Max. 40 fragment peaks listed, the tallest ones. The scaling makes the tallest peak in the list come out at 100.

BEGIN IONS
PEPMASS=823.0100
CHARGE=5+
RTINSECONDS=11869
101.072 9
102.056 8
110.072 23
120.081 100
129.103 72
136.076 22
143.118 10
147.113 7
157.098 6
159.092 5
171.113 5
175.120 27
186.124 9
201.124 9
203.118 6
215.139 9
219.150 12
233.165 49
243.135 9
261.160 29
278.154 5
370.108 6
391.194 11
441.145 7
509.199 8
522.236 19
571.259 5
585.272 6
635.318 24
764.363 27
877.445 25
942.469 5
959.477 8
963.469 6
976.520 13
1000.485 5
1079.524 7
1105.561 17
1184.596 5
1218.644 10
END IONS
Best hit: IFVGGIKEDTEEHHLRDYFEQYGKIEVIEIMTDR as its M+1 isotope, 65% / IFVGGIKEDTEEHHLRDYFEQ[Deamidated]YGKIEVIEIMTDR, 20%
Either deamidation, or the instrument picked a heavier isotope.
Peaks accounted for (top candidate): 101.072 Q immonium, 102.056 E immonium, 110.072 H immonium, 120.081 F immonium, 129.103 int. VG-CO, 136.076 Y immonium, 143.118 int. GI-CO, 157.098 int. VG, 171.113 int. GI, 175.120 y1, 186.124 int. GK, 215.139 int. IE-CO, 233.165 a2, 243.135 int. IE, 261.160 b2, 391.194 y3, 522.236 y4, 635.318 y5, 764.363 y6, 877.445 y7, 976.520 y8, 1105.561 y9, 1218.644 y10

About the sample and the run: In terms of species, the sample is from Homo sapiens. Sample details: material: peripheral blood mononuclear cells; treatment: inflammatory stimulation; extract: nuclear proteins; method: Q Exactive LC-MS/MS. Peptides were produced with trypsin as the protease. How were the ions fragmented? By HCD.